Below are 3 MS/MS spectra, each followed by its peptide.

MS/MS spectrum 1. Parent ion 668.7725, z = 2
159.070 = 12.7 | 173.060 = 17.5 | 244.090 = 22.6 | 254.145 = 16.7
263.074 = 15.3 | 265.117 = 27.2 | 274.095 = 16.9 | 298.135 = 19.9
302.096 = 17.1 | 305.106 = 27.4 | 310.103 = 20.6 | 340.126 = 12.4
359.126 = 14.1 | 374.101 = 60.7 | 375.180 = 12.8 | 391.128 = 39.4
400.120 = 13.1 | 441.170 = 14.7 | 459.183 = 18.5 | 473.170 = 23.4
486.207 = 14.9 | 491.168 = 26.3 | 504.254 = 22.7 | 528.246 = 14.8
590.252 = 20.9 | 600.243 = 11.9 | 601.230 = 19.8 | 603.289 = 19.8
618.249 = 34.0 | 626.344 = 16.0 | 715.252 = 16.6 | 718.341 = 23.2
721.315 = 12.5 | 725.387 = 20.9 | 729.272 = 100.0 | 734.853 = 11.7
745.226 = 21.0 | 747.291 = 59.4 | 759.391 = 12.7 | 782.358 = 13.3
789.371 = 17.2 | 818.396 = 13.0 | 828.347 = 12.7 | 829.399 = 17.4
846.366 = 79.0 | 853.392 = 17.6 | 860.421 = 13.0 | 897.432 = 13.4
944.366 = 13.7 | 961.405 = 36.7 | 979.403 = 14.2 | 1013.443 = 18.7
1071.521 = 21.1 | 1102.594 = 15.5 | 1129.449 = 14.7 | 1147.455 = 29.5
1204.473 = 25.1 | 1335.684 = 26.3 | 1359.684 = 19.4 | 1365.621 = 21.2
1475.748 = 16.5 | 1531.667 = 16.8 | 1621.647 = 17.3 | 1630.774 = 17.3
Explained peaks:
mz,ion
173.060,y2-17
244.090,b2
302.096,DAD internal
305.106,y3
359.126,y4-17
374.101,b3-17
391.128,b3
473.170,y5-18
486.207,b4-18
491.168,y5
590.252,y6
600.243,b5-18
601.230,b5-17
618.249,b5
729.272,b6-18
747.291,b6
782.358,b7-64
828.347,b7-18
846.366,b7
944.366,b8-17
961.405,b8
1129.449,b10-18
1147.455,b10
1204.473,b11
Interpretation: QDM[Oxidation]INEVDADGN
Conf.: 0.99
Intensity explained: 52%
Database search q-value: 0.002
Stretches of unproven order: Q1-D2, I4-N5

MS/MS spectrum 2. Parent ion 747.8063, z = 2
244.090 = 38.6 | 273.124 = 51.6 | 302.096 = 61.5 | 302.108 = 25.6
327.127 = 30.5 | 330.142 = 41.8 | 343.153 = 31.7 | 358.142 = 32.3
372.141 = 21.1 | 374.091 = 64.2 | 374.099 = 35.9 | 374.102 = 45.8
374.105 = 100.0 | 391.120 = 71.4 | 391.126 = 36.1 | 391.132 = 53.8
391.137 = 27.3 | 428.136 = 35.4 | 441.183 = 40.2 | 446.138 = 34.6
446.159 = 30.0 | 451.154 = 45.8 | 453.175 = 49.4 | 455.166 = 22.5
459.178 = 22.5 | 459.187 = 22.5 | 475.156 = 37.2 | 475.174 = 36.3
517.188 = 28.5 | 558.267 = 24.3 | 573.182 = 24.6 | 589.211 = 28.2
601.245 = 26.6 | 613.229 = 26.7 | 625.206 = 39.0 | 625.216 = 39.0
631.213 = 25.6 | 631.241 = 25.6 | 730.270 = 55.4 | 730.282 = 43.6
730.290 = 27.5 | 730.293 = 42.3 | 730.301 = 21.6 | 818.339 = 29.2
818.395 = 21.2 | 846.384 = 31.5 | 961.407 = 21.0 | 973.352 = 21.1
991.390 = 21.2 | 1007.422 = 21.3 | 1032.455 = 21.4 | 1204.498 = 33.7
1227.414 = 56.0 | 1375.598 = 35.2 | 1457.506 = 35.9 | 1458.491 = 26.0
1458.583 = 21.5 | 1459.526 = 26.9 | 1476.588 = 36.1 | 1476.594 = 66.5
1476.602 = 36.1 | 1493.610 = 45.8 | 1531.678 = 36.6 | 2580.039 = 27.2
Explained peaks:
mz,ion
244.090,b2
273.124,y3-18
302.108,DAD internal
330.142,y4-18
358.142,ADGN internal
374.102,b3-17
391.126,b3
446.159,y5-17
517.188,y6-17
601.245,b5-17
631.241,y7-18
730.270,b6-17
730.301,y8-18
818.395,a7
846.384,b7
961.407,b8
973.352,y10-18
991.390,y10
1032.455,b9
1204.498,b11
1375.598,b13
Interpretation: QDM[Oxidation]INEVDADGNGT
Conf.: 0.99
Intensity explained: 29%
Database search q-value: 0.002
Stretches of unproven order: Q1-D2, N5-V7, D10-G11, N12-G13

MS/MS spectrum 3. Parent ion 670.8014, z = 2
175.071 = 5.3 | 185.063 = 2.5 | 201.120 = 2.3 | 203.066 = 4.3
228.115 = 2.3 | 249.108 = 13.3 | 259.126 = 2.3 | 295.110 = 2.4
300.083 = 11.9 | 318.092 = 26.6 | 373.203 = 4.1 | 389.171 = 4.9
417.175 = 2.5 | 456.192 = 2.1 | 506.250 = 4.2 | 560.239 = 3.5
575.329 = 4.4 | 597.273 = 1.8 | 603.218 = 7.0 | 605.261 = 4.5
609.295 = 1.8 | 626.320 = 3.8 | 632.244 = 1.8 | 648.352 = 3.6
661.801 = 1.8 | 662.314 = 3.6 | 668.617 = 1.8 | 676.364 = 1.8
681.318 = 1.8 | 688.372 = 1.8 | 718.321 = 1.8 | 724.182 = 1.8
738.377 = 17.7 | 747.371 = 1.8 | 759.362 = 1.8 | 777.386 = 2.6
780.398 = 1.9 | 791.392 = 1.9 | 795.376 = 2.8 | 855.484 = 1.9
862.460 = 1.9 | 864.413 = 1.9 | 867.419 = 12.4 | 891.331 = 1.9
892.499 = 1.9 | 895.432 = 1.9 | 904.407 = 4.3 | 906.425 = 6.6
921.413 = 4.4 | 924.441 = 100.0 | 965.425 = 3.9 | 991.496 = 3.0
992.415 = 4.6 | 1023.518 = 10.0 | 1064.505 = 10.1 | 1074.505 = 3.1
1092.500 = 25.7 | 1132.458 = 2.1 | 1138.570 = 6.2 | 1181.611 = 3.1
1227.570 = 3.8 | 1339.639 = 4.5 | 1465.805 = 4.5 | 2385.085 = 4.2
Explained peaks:
mz,ion
175.071,a2
201.120,VT internal
203.066,b2
249.108,y2
300.083,b3-18
318.092,b3
597.273,b11^2+
603.218,b6
661.801,parent-18^2+
738.377,y6
867.419,y7
906.425,y8-18
924.441,y8
1023.518,y9
1064.505,a10
1092.500,b10
Interpretation: DSDVGEYRAVTE
Conf.: 0.99
Intensity explained: 65%
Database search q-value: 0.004
Stretches of unproven order: D1-S2, Y7-V10

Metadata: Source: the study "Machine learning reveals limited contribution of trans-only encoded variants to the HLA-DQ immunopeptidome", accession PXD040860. In terms of species, the sample is from Homo sapiens. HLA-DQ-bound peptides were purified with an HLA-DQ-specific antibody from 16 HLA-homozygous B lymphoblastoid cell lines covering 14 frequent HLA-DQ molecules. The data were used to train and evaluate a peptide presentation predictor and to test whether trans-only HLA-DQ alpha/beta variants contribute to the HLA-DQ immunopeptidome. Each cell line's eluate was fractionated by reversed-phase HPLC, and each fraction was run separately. Note that the peptides were measured with no protease digestion. Recorded on TripleTOF 5600.